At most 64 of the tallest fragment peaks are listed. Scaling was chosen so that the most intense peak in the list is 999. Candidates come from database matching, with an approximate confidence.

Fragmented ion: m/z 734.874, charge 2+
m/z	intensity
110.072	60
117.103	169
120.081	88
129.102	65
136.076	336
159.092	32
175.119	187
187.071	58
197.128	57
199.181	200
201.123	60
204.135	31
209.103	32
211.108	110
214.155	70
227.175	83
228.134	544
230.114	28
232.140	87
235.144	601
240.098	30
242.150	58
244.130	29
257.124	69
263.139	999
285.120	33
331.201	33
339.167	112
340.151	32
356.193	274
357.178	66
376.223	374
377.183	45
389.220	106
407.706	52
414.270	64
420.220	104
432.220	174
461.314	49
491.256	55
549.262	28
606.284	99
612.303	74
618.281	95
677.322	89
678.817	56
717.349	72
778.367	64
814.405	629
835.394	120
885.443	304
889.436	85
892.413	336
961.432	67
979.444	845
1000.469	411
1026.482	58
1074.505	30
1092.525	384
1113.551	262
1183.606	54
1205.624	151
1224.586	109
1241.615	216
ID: VQQLDAPVADAEGR
Chance of being right: 99%
Modifications: none
Elemental formula: C61H101N19O23
Backbone bonds with an ion: 10 of 13
Organism: Myxococcus xanthus
Measured neutral mass: 1467.733 Da
Stretches of unproven order: V1-Q2, A9-D10, A11-E12
Marked peaks: y1+ 175.12; b2-NH3+ 211.11; b2+ 228.13; y2+ 232.14; b3-NH3+ 339.17; b3+ 356.19; internal-QLD 357.18; y8++ 407.71; y4+ 432.22; y12-H2O++ 612.30; y6+ 618.28; y7+ 717.35; y8+ 814.41; y9+ 885.44; y10+ 1000.47; y11+ 1113.55; y12-NH3+ 1224.59; y12+ 1241.62

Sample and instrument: Taxon: Myxococcus xanthus DK 1622. Experimental condition: strain: DK1622 derivative. Digestion was done with trypsin. The experiment used Q Exactive as its mass spectrometer.